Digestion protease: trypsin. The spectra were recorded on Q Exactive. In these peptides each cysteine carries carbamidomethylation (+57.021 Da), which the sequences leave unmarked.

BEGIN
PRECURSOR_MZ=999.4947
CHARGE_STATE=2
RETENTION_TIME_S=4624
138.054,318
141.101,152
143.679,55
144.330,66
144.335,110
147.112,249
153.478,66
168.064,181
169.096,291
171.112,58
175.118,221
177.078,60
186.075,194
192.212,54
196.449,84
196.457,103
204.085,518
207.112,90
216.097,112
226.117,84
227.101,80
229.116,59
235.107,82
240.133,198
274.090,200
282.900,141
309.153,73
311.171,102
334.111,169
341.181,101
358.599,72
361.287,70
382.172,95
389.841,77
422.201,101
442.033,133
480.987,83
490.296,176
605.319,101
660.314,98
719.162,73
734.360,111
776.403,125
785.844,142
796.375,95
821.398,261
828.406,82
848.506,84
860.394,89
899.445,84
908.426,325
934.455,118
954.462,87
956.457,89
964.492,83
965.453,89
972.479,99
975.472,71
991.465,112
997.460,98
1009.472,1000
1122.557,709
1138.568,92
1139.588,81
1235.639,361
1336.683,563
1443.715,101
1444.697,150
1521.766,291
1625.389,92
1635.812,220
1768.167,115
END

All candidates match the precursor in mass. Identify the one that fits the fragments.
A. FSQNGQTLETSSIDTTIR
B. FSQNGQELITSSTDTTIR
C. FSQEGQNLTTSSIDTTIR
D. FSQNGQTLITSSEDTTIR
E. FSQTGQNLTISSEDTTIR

D - FSQNGQTLITSSEDTTIR. Matches (b and y ions) = 9 for A, 7 for B, 5 for C, 13 for D and 10 for E.

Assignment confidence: firm, 99%
Explained peaks:
ion	m/z
y1	175.118
a2	207.112
internal-SQ	216.097
b2	235.107
y4	490.296
y5	605.319
y6	734.360
y7	821.398
y8	908.426
b9-NH3	972.479
y9-H2O	991.465
y9	1009.472
y10	1122.557
y11	1235.639
y12	1336.683
y14	1521.766
y15	1635.812